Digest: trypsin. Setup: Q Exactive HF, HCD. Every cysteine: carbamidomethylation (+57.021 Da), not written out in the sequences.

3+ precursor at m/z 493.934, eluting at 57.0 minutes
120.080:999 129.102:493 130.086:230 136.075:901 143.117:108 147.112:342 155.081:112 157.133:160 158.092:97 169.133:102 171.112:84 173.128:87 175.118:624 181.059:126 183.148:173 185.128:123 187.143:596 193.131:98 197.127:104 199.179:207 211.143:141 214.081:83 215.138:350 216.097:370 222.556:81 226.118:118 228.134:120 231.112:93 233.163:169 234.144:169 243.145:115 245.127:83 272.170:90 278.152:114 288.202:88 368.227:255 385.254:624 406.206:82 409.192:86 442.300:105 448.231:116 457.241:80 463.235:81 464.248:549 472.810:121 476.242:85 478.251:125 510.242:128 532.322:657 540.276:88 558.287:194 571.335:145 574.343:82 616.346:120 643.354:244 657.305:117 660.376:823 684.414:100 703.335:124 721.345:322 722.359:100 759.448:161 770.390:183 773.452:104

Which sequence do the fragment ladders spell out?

Neutral precursor mass: 1478.780 Da, from m/z 493.934 at charge 3+.

y series, reading in from the C-terminus, initial value water plus a proton (19.018):
y1 175.118: +156.100 = R
y2 288.202: +113.084 = L/I
y3 385.254: +97.052 = P
y4 532.322: +147.068 = F
y5 660.376: +128.054 = Q
y6 759.448: +99.072 = V
MH+ - last y ion: 720.34 = residues not identified by this step

Stepping through the b ions from the N-terminus, beginning from a proton (1.007):
b2 243.145: +242.138 = possibly E + L/I, or K + N (order not shown)
b4 457.241: +214.096 = possibly D + V (order not shown)
b5 558.287: +101.046 = T
b6 721.345: +163.058 = Y

These singly charged ions give only part of the sequence: [242.138][214.096]TYVQFPLR. L = Leu or Ile.

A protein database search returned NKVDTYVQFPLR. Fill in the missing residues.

- NK: calculated 242.138, observed 242.138
- VD: calculated 214.095, observed 214.096
Peptide mass: 1478.788 Da (calculated).

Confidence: 0.98
Fragment assignments: immonium F (120.08), immonium Y (136.08), y5 (660.38), y4 (532.32), y1 (175.12), y3 (385.25), b6 (721.35), y3-NH3 (368.23), y5-NH3 (643.35), b5 (558.29), int(PL-CO) (183.15), y6 (759.45), int(PL) (211.14), b6-H2O (703.34), int(VQ) (228.13), b2-NH3 (226.12), b2 (243.15), y3++ (193.13), y1-NH3 (158.09), b5-H2O (540.28), y2 (288.20), int(FP) (245.13), b4 (457.24)